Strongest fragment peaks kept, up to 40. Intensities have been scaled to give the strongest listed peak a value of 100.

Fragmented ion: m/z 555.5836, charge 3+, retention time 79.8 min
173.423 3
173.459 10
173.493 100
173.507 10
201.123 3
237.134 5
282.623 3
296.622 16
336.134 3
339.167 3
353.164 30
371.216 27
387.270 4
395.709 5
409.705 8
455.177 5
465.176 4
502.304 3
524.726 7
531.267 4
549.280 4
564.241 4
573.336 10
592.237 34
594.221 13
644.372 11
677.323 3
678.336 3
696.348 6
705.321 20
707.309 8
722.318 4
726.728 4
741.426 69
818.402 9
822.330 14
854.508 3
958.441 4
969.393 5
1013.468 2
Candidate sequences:
  HVPGASFFDIEEC[Carboxymethyl]R (0.99)
Precursor mass error: -0.7 ppm; Matched intensity: 15%; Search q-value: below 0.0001; Precursor neutral mass: 1663.729 Da
What each peak is: 237.134: b2+; 336.134: y2+; 465.176: y3+; 531.267: b6-H2O+; 549.280: b6+; 594.221: y4+; 678.336: b7-H2O+; 696.348: b7+; 707.309: y5+; 822.330: y6+; 958.441: b9+; 969.393: y7+

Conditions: Sample species: Sus scrofa. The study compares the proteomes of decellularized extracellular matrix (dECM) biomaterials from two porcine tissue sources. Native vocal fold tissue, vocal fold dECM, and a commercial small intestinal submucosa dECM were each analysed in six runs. Conditions of this sample: material: vocal fold; treatment: native (not decellularized). Digested with trypsin. Spectrometer: Orbitrap Fusion.